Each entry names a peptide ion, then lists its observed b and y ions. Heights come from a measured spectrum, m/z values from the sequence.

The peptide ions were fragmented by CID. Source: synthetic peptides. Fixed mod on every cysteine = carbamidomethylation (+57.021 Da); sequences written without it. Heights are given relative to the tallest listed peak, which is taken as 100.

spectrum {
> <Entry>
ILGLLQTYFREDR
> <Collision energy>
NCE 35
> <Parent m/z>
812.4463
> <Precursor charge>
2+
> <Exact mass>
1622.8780
m/z;Height;Annotation
284.197;18.0;b3
290.146;28.0;y2
397.281;11.0;b4
419.188;7.0;y3
510.365;4.0;b5
557.767;7.0;y8++
575.290;3.0;y4
614.309;6.0;y9++
638.424;2.0;b6
667.877;2.0;b11++
670.852;6.0;y10++
699.362;26.0;y11++
722.358;4.0;y5
739.471;2.0;b7
755.904;18.0;y12++
885.421;4.0;y6
986.469;5.0;y7
1049.603;1.0;b9
1114.528;4.0;y8
1205.704;11.0;b10
1227.612;3.0;y9
1334.747;65.0;b11
1397.717;2.0;y11
1449.774;100.0;b12
}

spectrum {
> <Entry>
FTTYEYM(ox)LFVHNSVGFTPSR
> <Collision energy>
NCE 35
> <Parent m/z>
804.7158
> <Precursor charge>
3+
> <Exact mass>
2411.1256
m/z;Height;Annotation
249.123;3.3;b2
262.151;1.1;y2
332.674;7.7;y6++
359.204;5.5;y3
382.208;1.1;y7++
425.725;3.3;y8++
460.251;8.8;y4
482.746;3.3;y9++
513.234;6.6;b4
551.275;14.3;y10++
600.810;12.1;y11++
607.320;17.6;y5
642.277;9.9;b5
664.341;100.0;y6
674.344;34.1;y12++
724.831;7.7;b11++
730.886;8.8;y13++
763.410;20.9;y7
781.853;16.5;b12++
825.369;24.2;b13++
850.442;5.5;y8
874.903;14.3;b14++
885.935;54.9;y15++
903.414;14.3;b15++
950.457;50.5;y16++
952.376;4.4;b7
964.485;7.7;y9
976.948;5.5;b16++
1027.472;8.8;b17++
1031.988;60.4;y17++
1065.460;12.1;b8
1075.998;6.6;b18++
1082.512;98.9;y18++
1101.544;5.5;y10
1119.514;4.4;b19++
1133.036;5.5;y19++
1200.612;3.3;y11
1212.528;4.4;b9
1311.597;3.3;b10
1347.680;2.2;y12
1649.730;1.1;b13
}

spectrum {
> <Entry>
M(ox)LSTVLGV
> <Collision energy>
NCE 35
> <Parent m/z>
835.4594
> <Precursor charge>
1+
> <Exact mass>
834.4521
m/z;Height;Annotation
261.127;8.0;b2
288.192;3.0;y3
348.159;5.0;b3
387.260;2.0;y4
449.206;6.0;b4
488.308;6.0;y5
548.275;61.0;b5
575.340;8.0;y6
661.359;100.0;b6
688.424;3.0;y7
718.380;37.0;b7
}

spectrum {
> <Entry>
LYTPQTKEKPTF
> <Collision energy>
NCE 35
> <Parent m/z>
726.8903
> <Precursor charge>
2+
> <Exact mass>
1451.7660
m/z;Height;Annotation
267.134;4.0;y2
277.155;16.0;b2
364.187;31.0;y3
378.202;15.0;b3
416.732;1.0;b7++
475.255;1.0;b4
481.253;10.0;b8++
489.766;4.0;y8++
492.282;6.0;y4
538.293;100.0;y9++
545.301;2.0;b9++
588.817;84.0;y10++
593.827;6.0;b10++
603.314;3.0;b5
621.324;5.0;y5
644.351;9.0;b11++
670.348;9.0;y11++
704.361;12.0;b6
749.419;6.0;y6
832.456;5.0;b7
850.467;12.0;y7
961.499;12.0;b8
978.525;2.0;y8
1075.578;55.0;y9
1089.594;52.0;b9
1176.626;10.0;y10
}

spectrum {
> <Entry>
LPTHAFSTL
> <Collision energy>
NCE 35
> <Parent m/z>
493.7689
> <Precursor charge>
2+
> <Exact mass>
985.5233
m/z;Height;Annotation
211.144;6.0;b2
233.150;31.0;y2
320.182;18.0;y3
334.182;1.0;b6++
377.698;2.0;b7++
388.701;2.0;y7++
428.222;97.0;b8++
437.227;100.0;y8++
449.251;23.0;b4
467.250;29.0;y4
520.288;25.0;b5
538.287;6.0;y5
667.356;64.0;b6
675.346;3.0;y6
754.388;34.0;b7
776.394;17.0;y7
855.436;61.0;b8
873.446;22.0;y8
}

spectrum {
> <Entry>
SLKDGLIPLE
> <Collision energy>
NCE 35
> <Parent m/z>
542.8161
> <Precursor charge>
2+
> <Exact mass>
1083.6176
m/z;Height;Annotation
201.123;2.0;b2
261.145;3.0;y2
358.197;94.0;y3
412.747;5.0;b8++
469.289;5.0;b9++
471.281;13.0;y4
614.351;12.0;b6
727.435;100.0;b7
756.414;2.0;y7
824.488;1.0;b8
884.509;8.0;y8
937.572;5.0;b9
}

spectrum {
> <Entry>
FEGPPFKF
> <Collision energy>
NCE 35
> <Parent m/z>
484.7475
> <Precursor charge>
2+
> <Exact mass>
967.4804
m/z;Height;Annotation
166.086;8.0;y1
277.118;44.0;b2
294.181;6.0;y2
334.140;9.0;b3
346.692;3.0;y6++
402.208;3.0;b7++
411.213;2.0;y7++
431.193;2.0;b4
441.250;2.0;y3
528.245;2.0;b5
538.302;5.0;y4
635.355;12.0;y5
675.314;13.0;b6
692.377;100.0;y6
803.409;17.0;b7
821.419;4.0;y7
}

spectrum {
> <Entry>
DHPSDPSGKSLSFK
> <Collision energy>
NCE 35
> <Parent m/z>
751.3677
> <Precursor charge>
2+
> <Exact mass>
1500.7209
m/z;Height;Annotation
253.093;26.0;b2
294.181;2.0;y2
350.146;2.0;b3
381.213;2.0;y3
437.178;3.0;b4
475.769;2.0;y9++
494.297;1.0;y4
552.205;33.0;b5
581.329;5.0;y5
625.325;58.0;y12++
678.315;5.0;b13++
693.854;100.0;y13++
709.424;2.0;y6
736.290;3.0;b7
921.406;3.0;b9
950.531;58.0;y9
1065.557;4.0;y10
1121.522;2.0;b11
1152.589;7.0;y11
1208.554;2.0;b12
1249.642;50.0;y12
1355.623;1.0;b13
}

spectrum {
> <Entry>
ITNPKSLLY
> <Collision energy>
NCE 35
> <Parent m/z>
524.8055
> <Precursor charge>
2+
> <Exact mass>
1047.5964
m/z;Height;Annotation
182.081;34.0;y1
215.139;18.0;b2
295.165;16.0;y2
312.192;2.0;y5++
329.182;8.0;b3
360.718;1.0;y6++
377.727;2.0;b7++
408.249;2.0;y3
417.740;20.0;y7++
426.235;5.0;b4
434.269;17.0;b8++
468.263;5.0;y8++
495.281;2.0;y4
554.330;1.0;b5
623.376;2.0;y5
641.362;1.0;b6
720.429;48.0;y6
754.446;25.0;b7
834.472;62.0;y7
867.530;100.0;b8
935.520;5.0;y8
}

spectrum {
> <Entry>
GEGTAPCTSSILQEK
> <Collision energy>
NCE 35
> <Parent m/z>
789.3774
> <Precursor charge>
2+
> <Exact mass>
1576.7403
m/z;Height;Annotation
244.093;2.0;b3
276.155;1.0;y2
345.140;2.0;b4
404.214;3.0;y3
416.178;7.0;b5
517.298;6.0;y4
581.792;29.0;y10++
617.311;12.0;y11++
630.382;2.0;y5
667.835;1.0;y12++
696.345;9.0;y13++
717.414;4.0;y6
774.309;1.0;b8
804.446;5.0;y7
905.494;4.0;y8
1061.457;2.0;b11
1065.525;3.0;y9
1162.577;100.0;y10
1174.541;3.0;b12
1233.614;9.0;y11
1302.599;2.0;b13
1431.642;1.0;b14
}

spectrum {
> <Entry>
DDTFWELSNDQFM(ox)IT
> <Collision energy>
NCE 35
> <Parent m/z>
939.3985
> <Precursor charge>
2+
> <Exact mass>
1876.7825
m/z;Height;Annotation
332.109;2.0;b3
380.185;3.0;y3
479.177;4.0;b4
527.253;4.0;y4
655.312;3.0;y5
665.257;23.0;b5
770.339;8.0;y6
794.299;43.0;b6
884.382;22.0;y7
907.383;100.0;b7
971.414;88.0;y8
994.415;18.0;b8
1084.498;54.0;y9
1108.458;6.0;b9
1213.541;35.0;y10
1223.485;5.0;b10
1351.544;9.0;b11
1399.620;13.0;y11
1498.612;7.0;b12
1546.688;2.0;y12
1645.647;13.0;b13
}

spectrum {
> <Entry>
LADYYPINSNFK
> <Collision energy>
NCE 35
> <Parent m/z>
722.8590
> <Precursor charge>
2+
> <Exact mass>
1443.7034
m/z;Height;Annotation
300.155;7.0;b3
463.219;7.0;b4
491.753;2.0;y8++
495.256;4.0;y4
609.299;4.0;y5
626.282;41.0;b5
630.798;5.0;y10++
666.317;1.0;y11++
819.436;100.0;y7
836.419;3.0;b7
950.462;1.0;b8
982.499;30.0;y8
1145.563;6.0;y9
1260.589;8.0;y10
}

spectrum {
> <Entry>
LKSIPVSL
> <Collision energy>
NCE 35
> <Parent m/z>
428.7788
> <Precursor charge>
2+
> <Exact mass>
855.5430
m/z;Height;Annotation
132.102;6.0;y1
219.134;38.0;y2
242.186;9.0;b2
318.202;3.0;y3
319.715;29.0;b6++
329.218;3.0;b3
363.231;11.0;b7++
372.237;1.0;y7++
415.255;100.0;y4
442.302;55.0;b4
528.339;1.0;y5
539.355;1.0;b5
615.371;10.0;y6
638.424;51.0;b6
725.456;24.0;b7
743.466;3.0;y7
}